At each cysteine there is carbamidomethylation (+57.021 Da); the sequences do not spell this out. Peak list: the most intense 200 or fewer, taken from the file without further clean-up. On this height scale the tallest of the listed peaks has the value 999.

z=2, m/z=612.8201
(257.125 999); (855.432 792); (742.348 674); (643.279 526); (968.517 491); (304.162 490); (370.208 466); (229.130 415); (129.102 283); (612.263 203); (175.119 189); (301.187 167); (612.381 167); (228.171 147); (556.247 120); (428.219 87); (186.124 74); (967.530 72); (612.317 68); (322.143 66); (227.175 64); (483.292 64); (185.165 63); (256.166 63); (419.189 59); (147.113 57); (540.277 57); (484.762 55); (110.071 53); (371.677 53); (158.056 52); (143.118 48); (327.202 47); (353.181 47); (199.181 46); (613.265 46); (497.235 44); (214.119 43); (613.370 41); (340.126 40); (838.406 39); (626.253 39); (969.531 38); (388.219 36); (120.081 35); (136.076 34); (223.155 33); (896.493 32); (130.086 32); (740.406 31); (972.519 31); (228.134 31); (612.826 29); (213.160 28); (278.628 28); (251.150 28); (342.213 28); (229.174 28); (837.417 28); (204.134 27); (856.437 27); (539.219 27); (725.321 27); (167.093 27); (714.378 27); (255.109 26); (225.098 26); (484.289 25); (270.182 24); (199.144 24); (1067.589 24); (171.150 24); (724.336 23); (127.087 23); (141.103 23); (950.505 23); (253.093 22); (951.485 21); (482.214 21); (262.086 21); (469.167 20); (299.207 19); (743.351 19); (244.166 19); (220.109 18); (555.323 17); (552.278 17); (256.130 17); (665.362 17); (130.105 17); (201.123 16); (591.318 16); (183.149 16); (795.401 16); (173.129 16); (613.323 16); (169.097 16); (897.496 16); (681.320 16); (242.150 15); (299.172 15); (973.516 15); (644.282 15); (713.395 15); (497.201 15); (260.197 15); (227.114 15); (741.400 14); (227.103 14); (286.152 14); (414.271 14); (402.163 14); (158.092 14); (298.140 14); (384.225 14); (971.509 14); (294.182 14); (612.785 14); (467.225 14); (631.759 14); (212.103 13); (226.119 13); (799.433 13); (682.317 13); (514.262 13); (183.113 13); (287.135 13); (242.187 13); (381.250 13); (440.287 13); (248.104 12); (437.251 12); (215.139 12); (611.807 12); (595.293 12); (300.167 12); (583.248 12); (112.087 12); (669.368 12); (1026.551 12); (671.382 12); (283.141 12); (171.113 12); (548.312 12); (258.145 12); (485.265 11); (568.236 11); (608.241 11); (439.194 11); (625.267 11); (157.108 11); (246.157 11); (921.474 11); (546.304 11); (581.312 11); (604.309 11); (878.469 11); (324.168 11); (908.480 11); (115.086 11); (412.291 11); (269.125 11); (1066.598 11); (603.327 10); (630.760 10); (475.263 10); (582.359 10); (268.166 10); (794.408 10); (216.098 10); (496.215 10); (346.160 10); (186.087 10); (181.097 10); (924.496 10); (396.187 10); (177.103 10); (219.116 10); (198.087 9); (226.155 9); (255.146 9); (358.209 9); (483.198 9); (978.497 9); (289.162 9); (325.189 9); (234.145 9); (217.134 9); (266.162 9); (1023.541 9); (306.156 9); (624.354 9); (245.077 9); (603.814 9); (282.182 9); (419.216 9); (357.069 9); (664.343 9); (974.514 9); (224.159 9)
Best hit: [Carbamyl]-GGVILVSHDER
Reliability: 0.99
Precursor mass error: -0.2 ppm
Share of listed intensity explained: 64%
Cleavages seen: 9 of 10
Neutral mass: 1223.626 Da
Order not shown by the fragments: G1-G2
Peak assignments: y1 at 175.119; y2 at 304.162; y3 at 419.189; y4 at 556.247; y5 at 643.279; y5^2 at 322.143; y6 at 742.348; y6^2 at 371.677; y7 at 855.432; y7^2 at 428.219; y8 at 968.517; y8^2 at 484.762; y9 at 1067.589; b2 at 158.056; b3 at 257.125; b4 at 370.208; b5 at 483.292; b6 at 582.359; b9 at 921.474; y1-18 at 157.108; y1-17 at 158.092; y2-18 at 286.152; y2-17 at 287.135; y3-17 at 402.163; y4-17 at 539.219; y5-18 at 625.267; y5-17 at 626.253; y6-18 at 724.336; y6-17 at 725.321; y7-18 at 837.417; y7-17 at 838.406; y7-18^2 at 419.216; y8-18 at 950.505; y8-17 at 951.485; a3 at 229.130; a4 at 342.213; precursor-18^2 at 603.814; precursor-17^2 at 604.309; internal VI-28 at 185.165; internal IL-28 at 199.181; internal VI at 213.160; internal SH at 225.098; internal IL at 227.175; internal DE at 245.077; internal HD at 253.093; internal GVI at 270.182; internal VSH-18 at 306.156; internal VSH at 324.168; internal SHD at 340.126; internal LVSH at 437.251; internal VSHD at 439.194; internal SHDE at 469.167; imm(H) at 110.071; imm(R-17) at 112.087; y8^2 isotope at 485.265; y5 isotope at 644.282; y6 isotope at 743.351; y7 isotope at 856.437

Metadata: Taxonomy: Homo sapiens. Sample conditions: clinical group: histologically normal; time: fetal; material: placenta; extract: basic reversed-phase peptide fractionation; method: basic reversed-phase fractionation, LTQ Orbitrap Elite; fraction: 16. The proteins had been digested by trypsin. Fragmentation was done with HCD.